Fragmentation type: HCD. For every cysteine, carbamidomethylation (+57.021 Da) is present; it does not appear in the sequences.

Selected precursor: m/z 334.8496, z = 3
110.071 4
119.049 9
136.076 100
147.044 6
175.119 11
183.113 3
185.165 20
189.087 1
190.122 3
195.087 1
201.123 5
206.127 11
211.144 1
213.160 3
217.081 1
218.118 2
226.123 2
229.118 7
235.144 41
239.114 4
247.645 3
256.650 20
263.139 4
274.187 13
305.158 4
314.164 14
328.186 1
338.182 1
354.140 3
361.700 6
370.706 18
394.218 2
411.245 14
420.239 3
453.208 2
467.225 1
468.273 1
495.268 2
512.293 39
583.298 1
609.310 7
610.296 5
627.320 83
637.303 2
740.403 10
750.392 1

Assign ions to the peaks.
175.119 -> y1 +R, 274.187 -> y2 +V, 411.245 -> y3 +H, 206.127 -> y3++, 512.293 -> y4 +T, 256.650 -> y4++, 627.320 -> y5 +D, 314.164 -> y5++, 740.403 -> y6 +I, 370.706 -> y6++, 420.239 -> y7++ +V, 263.139 -> b2 +YV, 394.218 -> y3-NH3, 495.268 -> y4-NH3, 247.645 -> y4-H2O++, 609.310 -> y5-H2O, 610.296 -> y5-NH3, 305.158 -> y5-H2O++, 361.700 -> y6-H2O++, 235.144 -> a2, 185.165 -> internal VI-CO, 189.087 -> internal DT-CO, 201.123 -> internal ID-CO, 213.160 -> internal VI, 217.081 -> internal DT, 229.118 -> internal ID, 239.114 -> internal TH, 328.186 -> internal VID, 338.182 -> internal THV, 354.140 -> internal DTH, 453.208 -> internal DTHV, 467.225 -> internal IDTH, 110.071 -> Imm-H, 136.076 -> Imm-Y

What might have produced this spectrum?
YVIDTHVR, very strong, 99%

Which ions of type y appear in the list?
y1, y2, y3, y4, y5, y6 and y7.

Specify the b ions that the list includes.
b2.

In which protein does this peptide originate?
Cell adhesion molecule CEACAM21 (CEACAM21, Q3KPI0), residues 82 to 89.

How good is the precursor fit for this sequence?
Using the theoretical m/z of 334.8504, one obtains an error of -2.4 ppm.